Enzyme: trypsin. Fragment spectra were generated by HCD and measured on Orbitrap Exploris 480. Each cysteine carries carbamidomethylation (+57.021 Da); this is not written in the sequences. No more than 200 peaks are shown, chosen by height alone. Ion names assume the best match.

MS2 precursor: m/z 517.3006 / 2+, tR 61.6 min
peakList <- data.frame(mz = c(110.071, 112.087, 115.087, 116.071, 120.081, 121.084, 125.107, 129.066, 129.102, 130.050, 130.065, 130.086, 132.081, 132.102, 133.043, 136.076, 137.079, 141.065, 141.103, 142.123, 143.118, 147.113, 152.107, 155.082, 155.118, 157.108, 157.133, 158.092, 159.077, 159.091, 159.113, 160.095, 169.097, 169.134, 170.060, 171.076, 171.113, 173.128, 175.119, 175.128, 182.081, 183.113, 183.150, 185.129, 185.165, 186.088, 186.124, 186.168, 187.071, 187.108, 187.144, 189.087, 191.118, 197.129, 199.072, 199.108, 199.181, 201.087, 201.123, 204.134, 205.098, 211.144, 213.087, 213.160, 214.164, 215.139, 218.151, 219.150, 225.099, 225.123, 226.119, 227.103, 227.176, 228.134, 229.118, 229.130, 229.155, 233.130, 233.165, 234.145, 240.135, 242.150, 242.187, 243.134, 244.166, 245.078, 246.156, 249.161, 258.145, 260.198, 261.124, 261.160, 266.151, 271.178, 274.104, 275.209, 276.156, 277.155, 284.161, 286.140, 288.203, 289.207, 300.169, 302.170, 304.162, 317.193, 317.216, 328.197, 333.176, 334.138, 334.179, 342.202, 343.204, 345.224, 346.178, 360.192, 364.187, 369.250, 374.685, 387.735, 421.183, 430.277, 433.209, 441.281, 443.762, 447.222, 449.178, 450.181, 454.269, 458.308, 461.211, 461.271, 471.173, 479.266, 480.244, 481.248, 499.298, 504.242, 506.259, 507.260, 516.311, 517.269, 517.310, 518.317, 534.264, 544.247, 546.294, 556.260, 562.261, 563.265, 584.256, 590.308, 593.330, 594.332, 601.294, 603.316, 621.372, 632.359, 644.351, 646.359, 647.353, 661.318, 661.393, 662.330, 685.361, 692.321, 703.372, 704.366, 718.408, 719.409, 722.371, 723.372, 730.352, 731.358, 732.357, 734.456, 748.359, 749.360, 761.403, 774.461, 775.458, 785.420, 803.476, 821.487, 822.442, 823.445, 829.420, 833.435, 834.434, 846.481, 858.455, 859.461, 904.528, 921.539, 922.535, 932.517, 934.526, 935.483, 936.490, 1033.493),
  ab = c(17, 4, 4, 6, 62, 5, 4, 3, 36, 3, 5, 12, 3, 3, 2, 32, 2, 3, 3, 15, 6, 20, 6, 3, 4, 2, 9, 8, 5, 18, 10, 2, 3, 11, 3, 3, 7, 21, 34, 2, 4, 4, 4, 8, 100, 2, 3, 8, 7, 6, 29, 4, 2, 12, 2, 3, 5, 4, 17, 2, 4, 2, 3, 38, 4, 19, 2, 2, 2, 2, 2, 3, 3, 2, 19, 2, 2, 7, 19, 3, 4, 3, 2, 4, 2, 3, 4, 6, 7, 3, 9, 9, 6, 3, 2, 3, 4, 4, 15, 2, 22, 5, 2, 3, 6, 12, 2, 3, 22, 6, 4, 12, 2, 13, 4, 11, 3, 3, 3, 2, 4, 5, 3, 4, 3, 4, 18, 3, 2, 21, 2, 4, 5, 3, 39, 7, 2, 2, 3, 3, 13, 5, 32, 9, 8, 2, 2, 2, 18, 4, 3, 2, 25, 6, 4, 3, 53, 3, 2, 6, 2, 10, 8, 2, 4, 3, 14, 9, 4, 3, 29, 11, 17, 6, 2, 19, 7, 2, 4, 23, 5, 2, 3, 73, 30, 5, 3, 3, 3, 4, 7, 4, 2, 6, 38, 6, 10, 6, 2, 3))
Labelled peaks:
147.113: y(1) +K
276.156: y(2) +E
333.176: y(3) +G
480.244: y(4) +F
593.330: y(5) +I
722.371: y(6) +E
934.526: y(8) +IV
213.160: b(2) +VI
129.102: y(1)-H2O
130.086: y(1)-NH3
258.145: y(2)-H2O
704.366: y(6)-H2O
185.165: a(2)
334.138: internal FGE
342.202: internal IVE
447.222: internal EIFG
120.081: immonium F
121.084: immonium F iso1
186.168: a(2) iso1
214.164: b(2) iso1
334.179: y(3) iso1
343.204: internal IVE iso1
481.248: y(4) iso1
594.332: y(5) iso1
723.372: y(6) iso1
Ranking:
  VIVEIFGEK (high, 99%)
Elemental formula: C49H80N10O14 | Share of listed intensity explained: 28% | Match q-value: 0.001 | Residues whose order the peaks leave open: none